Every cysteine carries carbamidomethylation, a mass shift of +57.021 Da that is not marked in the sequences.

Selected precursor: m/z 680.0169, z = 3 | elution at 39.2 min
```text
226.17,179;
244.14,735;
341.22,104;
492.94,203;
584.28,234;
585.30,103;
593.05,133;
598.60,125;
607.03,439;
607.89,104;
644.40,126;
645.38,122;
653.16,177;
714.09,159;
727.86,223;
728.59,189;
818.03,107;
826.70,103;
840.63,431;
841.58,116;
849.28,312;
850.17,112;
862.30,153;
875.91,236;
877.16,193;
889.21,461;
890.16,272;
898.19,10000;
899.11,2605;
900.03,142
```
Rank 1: RTTRPWGEVEELPQDPK
Reliability: 0.90
Formula: C89H140N26O29 | Monoisotopic mass: 2037.0280 Da | Neutral mass: 2037.029 Da | Order not shown by the fragments: R1-E8, V9-E10, E11-L12, P13-D15, P16-K17
Peak identities:
244.14	y2
584.28	y5
492.94	b8++
607.03	b10++
727.86	b12++
898.19	b15++
585.30	y5 M+1

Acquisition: Source organism: Sus scrofa domesticus. The study characterises the proteomes of boar epididymal spermatozoa, ejaculated spermatozoa and seminal plasma to identify seminal plasma proteins bound to ejaculated sperm. Pooled samples from several boars were separated by SDS-PAGE into 20 gel bands each, and each band was analysed by nanoLC-MS/MS, in technical triplicate for the sperm samples. Sample conditions: strain: Pietrain; material: ejaculated spermatozoa; health: mature fertile; fraction: gel band 3; extract: SDS extraction, SDS-PAGE in-gel tryptic digest. The protein sample was treated with trypsin for digestion. Data were collected with CID fragmentation on LTQ Orbitrap Velos. Low-resolution MS/MS; allow 0.5 m/z on fragment masses.